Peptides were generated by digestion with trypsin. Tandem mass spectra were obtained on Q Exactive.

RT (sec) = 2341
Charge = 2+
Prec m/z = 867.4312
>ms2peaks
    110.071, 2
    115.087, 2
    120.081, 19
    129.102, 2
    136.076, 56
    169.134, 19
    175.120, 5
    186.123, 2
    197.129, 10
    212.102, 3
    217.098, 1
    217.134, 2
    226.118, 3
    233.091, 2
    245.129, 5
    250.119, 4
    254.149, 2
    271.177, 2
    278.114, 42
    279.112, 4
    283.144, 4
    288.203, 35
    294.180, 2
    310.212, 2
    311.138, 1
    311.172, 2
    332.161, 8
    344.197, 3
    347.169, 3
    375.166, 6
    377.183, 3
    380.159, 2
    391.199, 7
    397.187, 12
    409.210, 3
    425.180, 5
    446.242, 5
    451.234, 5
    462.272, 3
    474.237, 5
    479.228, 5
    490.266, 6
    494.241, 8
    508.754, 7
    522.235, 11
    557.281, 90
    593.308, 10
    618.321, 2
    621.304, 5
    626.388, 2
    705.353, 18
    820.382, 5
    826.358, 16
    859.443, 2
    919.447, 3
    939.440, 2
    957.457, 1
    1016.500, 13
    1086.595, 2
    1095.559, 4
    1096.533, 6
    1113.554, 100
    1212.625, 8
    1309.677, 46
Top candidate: GGYFPVPPVDSSQDIR (uncertain) or GGYFPVPPVDSSQDLR (uncertain)
Leucine and isoleucine cannot be told apart here.
Neutral mass: 1732.848 Da
Fragment annotation (top candidate): y1 175.120 | y2 288.203 | y5 618.321 | y6 705.353 | y7 820.382 | y8 919.447 | y9 1016.500 | y9^2 508.754 | y10 1113.554 | y10^2 557.281 | y11 1212.625 | y12 1309.677 | b3 278.114 | b4 425.180 | b5 522.235 | b6 621.304 | y2-NH3 271.177 | y10-NH3 1096.533 | a3 250.119 | a4 397.187 | a5 494.241 | a6 593.308 | int PV-CO 169.134 | int PV 197.129 | int FP-CO 217.134 | int FP 245.129 | int YF-CO 283.144 | int PVP 294.180 | int YF 311.138 | int FPV 344.197 | int PPVD 409.210 | immonium F 120.081 | immonium Y 136.076